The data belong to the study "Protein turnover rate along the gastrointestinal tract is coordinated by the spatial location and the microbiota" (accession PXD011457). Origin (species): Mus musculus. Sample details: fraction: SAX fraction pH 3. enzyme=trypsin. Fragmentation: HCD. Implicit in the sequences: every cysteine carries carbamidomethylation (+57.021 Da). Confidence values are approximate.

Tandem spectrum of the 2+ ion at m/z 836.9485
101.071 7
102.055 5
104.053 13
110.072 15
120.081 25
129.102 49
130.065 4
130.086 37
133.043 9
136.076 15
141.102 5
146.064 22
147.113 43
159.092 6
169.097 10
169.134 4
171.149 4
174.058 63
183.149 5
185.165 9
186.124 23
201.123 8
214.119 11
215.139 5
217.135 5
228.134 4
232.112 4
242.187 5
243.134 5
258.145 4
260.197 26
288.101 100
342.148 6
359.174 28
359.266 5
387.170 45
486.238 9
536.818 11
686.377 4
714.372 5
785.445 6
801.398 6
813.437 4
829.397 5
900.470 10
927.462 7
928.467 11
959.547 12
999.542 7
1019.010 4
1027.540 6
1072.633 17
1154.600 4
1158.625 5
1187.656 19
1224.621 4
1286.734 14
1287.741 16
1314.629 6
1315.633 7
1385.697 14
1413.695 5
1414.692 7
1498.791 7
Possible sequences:
* [+42.0106]-MNVVDLGRVGACVLK | 99%
Mods: acetylation on the N-terminus; Formula: C71H125N21O21S2; Theoretical neutral mass: 1671.8800 Da; Share of listed intensity explained: 72%; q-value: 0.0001; Protein: Prostamide/prostaglandin F synthase (Prxl2b, Q9DB60); Organism: Mus musculus; Measured neutral mass: 1671.882 Da; Order taken from the database: G7-A11
Peak labels:
* 104.053 = imm(M)
* 129.102 = y1-18
* 130.086 = y1-17
* 133.043 = imm(C(cam))
* 146.064 = a1
* 147.113 = y1
* 174.058 = b1
* 186.124 = int. NV-28
* 214.119 = int. NV
* 228.134 = int. VGA
* 242.187 = y2-18
* 260.197 = y2
* 288.101 = b2
* 359.174 = a3
* 359.266 = y3
* 387.170 = b3
* 486.238 = b4
* 536.818 = y10(2+)
* 959.547 = y9
* 1072.633 = y10
* 1154.600 = b11
* 1187.656 = y11
* 1286.734 = y12
* 1287.741 = y12 iso1
* 1314.629 = b12
* 1315.633 = b12 iso1
* 1385.697 = a13
* 1413.695 = b13
* 1414.692 = b13 iso1